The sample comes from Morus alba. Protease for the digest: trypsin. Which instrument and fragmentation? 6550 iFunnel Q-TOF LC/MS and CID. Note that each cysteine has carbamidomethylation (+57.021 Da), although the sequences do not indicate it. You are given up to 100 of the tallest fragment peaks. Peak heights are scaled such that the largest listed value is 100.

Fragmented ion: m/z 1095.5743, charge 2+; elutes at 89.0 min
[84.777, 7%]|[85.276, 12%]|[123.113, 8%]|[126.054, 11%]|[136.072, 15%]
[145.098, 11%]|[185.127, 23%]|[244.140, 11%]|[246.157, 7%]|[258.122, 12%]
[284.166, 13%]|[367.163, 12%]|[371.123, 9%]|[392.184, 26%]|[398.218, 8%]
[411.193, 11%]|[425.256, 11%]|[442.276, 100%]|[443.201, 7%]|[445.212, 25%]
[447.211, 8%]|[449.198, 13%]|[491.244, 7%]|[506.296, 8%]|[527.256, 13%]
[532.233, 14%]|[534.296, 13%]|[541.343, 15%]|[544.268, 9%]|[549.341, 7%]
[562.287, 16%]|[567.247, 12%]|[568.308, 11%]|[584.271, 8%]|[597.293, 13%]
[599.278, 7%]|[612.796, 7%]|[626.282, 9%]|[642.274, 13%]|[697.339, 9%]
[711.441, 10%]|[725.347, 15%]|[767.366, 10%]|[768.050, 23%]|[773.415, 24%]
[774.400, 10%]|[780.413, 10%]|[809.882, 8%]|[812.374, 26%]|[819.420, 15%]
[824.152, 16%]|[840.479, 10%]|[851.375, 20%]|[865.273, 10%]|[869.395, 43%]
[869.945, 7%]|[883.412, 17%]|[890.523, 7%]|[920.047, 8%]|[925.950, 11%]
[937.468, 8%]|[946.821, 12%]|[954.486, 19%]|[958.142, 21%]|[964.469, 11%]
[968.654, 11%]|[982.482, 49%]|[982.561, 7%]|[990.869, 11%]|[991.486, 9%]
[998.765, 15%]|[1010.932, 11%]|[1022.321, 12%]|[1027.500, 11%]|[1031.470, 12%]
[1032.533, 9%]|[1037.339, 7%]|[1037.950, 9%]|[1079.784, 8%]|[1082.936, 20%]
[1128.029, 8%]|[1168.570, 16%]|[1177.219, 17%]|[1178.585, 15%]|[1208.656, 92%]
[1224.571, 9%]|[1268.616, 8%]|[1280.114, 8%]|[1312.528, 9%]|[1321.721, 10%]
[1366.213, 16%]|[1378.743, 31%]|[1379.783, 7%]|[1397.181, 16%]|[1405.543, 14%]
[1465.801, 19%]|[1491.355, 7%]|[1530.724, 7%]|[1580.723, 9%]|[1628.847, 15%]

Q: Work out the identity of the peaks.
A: y2 = 246.157, y4 = 442.276, y5 = 541.343, y7 = 711.441, y8 = 840.479, y10 = 982.561, y12 = 1208.656, y13 = 1321.721, y14 = 1378.743, y15 = 1465.801, y16 = 1628.847, b4 = 449.198, b5 = 562.287, b6 = 725.347, b7 = 812.374, b8 = 869.395, b9 = 982.482, y4-NH3 = 425.256, b5-H2O = 544.268, b8-H2O = 851.375, b9-H2O = 964.469, a9 = 954.486, int. VDYL = 491.244, immonium Y = 136.072

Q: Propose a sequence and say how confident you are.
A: {"AVDYLYSGIPEAAEVAVPVAR": "near certain"}

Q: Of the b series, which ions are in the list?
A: b4, b5, b6, b7, b8 and b9.

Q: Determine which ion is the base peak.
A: m/z 442.276 is due to y4, that is, the last 4 residues (PVAR), charge 1+.

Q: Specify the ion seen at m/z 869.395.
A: What appears at m/z 869.395 is b8, namely the first 8 residues (AVDYLYSG), charge 1+.